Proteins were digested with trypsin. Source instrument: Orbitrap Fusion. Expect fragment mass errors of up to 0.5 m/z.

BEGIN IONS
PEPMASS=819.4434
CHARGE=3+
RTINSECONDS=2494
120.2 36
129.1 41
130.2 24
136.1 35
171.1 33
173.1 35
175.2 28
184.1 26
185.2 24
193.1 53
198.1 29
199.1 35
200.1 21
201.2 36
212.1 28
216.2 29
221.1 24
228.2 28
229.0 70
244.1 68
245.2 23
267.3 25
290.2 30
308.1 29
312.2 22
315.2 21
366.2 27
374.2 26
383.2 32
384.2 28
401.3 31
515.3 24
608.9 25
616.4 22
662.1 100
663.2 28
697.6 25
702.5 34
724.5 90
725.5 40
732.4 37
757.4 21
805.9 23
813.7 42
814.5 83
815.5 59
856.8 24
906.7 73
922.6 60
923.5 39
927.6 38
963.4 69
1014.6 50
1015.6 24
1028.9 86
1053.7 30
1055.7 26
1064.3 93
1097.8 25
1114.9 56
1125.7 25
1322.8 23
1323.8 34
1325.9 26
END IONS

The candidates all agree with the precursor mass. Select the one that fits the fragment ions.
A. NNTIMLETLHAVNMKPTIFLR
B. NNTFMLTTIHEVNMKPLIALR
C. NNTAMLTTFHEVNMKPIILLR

C (NNTAMLTTFHEVNMKPIILLR).

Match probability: 0.99
Labelled peaks:
ion	m/z
y1	175.2
y3	401.3
y6	724.5
y9	1097.8
y11	1325.9
y12 2+	732.4
y13 2+	805.9
y15 2+	906.7
y16 2+	963.4
y18 2+	1064.3
y19 2+	1114.9
b2	229.0
b2-NH3	212.1
b3-H2O	312.2
b5-NH3	515.3
a2 or y3 2+	201.2
y3-H2O or b4-H2O	383.2
y17 2+ or b18 2+	1028.9
prec-H2O 3+	813.7
imm(F)	120.2
y6 iso1	725.5